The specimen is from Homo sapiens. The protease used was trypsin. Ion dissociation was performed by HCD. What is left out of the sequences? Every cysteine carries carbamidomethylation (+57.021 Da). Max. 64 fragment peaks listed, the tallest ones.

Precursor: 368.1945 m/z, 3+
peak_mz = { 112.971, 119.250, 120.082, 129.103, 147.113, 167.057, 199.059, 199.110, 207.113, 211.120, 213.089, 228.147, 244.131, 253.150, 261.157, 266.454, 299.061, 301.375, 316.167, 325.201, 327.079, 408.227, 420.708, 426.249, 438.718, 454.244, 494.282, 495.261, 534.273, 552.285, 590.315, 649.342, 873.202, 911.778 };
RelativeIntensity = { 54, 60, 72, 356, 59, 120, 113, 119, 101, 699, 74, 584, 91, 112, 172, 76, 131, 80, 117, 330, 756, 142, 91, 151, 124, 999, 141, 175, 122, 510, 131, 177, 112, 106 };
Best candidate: ARPQ(deam)PGSFNK
ID confidence: 0.99
Molecular formula: C48H75N15O15 | Calculated mass: 1101.5567 Da | Stretches of unproven order: A1-R2
Annotated peaks: 120.082 immonium F, 129.103 y1-H2O, 147.113 y1, 211.120 b2-NH3, 228.147 b2, 244.131 y2-NH3, 261.157 y2, 316.167 y6-H2O^2, 325.201 b3, 408.227 y3, 426.249 a4, 454.244 b4, 495.261 y4, 534.273 b5-NH3, 552.285 y5, 590.315 b6-H2O, 649.342 y6